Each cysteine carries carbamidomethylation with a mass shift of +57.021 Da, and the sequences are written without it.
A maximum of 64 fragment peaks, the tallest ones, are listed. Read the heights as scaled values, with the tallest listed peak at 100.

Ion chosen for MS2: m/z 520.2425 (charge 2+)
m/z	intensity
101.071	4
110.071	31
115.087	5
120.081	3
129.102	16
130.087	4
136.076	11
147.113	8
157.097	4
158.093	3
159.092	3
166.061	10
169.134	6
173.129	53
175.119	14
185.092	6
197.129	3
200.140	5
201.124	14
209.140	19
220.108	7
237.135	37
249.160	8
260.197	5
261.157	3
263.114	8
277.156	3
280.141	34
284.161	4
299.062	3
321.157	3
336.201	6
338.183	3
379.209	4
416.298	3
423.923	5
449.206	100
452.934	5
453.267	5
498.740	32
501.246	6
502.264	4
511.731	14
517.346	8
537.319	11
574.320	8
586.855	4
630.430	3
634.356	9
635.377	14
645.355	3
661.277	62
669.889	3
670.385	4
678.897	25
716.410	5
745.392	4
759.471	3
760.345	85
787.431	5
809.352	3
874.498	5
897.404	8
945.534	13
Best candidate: (carb)-VHVCYYR
Match confidence: 0.85
Calculated monoisotopic mass: 1038.4705 Da | Precursor mass error: -0.1 ppm | Intensity explained: 55% | Bonds covered: 6 of 6 | Measured neutral mass: 1038.470 Da
Fragment assignments: 175.119 -> y1 +R; 338.183 -> y2 +Y; 501.246 -> y3 +Y; 661.277 -> y4 +C; 760.345 -> y5 +V; 897.404 -> y6 +H; 449.206 -> y6 2+; 280.141 -> b2 +(carb)-VH; 379.209 -> b3 +V; 158.093 -> y1-NH3; 321.157 -> y2-NH3; 115.087 -> a1; 511.731 -> precursor-NH3 2+; 209.140 -> int. HV-CO; 237.135 -> int. HV; 110.071 -> immonium H; 136.076 -> immonium Y

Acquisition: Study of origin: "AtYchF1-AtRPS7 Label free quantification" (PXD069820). Derived from Arabidopsis thaliana. Experimental condition: material: whole seedlings; time: 11 days old. Digestion enzyme: trypsin. Instrument = Orbitrap Fusion Lumos; fragmentation = HCD.